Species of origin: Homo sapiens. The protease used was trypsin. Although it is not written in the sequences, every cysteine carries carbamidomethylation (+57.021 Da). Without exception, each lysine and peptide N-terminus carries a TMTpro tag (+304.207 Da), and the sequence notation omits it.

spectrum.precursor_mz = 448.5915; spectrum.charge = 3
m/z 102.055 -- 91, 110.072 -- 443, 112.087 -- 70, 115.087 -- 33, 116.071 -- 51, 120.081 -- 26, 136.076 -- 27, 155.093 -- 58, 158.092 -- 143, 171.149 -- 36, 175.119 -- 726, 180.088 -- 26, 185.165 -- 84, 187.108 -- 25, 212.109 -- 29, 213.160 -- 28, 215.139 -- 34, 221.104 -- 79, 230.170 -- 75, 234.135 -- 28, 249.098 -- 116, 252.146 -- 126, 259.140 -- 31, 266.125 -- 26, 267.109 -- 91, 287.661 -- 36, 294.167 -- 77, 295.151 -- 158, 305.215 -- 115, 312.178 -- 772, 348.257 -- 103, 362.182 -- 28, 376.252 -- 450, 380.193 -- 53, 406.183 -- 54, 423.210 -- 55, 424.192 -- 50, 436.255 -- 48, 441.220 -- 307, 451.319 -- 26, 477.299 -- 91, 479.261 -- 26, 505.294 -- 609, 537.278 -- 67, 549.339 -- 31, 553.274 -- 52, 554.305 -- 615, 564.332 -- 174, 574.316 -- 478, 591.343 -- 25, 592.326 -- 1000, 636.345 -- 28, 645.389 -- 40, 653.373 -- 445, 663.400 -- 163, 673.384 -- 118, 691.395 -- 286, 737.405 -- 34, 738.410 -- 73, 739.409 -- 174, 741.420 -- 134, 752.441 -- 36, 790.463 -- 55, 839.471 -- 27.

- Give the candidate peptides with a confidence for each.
  AESVVLEHR
Est. probability: 0.99

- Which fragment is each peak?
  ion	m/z
y1	175.12
y2	312.18
y3	441.22
y4	554.31
y5	653.37
y6	752.44
y7	839.47
b1	376.25
b2	505.29
b3	592.33
b4	691.40
b5	790.46
y1-NH3	158.09
y2-H2O	294.17
y2-NH3	295.15
y3-H2O	423.21
y3-NH3	424.19
y3-H2O(2+)	212.11
y4-NH3	537.28
y5-NH3	636.35
b3-H2O	574.32
b4-H2O	673.38
a1	348.26
a2	477.30
a3	564.33
a4	663.40
int VL-CO	185.17
int SV	187.11
int VL	213.16
int EH-H2O	249.10
int EH	267.11
int LEH-H2O	362.18
int LEH	380.19
int VLEH	479.26
Imm-E	102.06
Imm-H	110.07
Imm-R-NH3	112.09
tag ion	305.22

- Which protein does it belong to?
  Chitinase domain-containing protein 1 (CHID1, Q9BWS9), residues 57 to 65.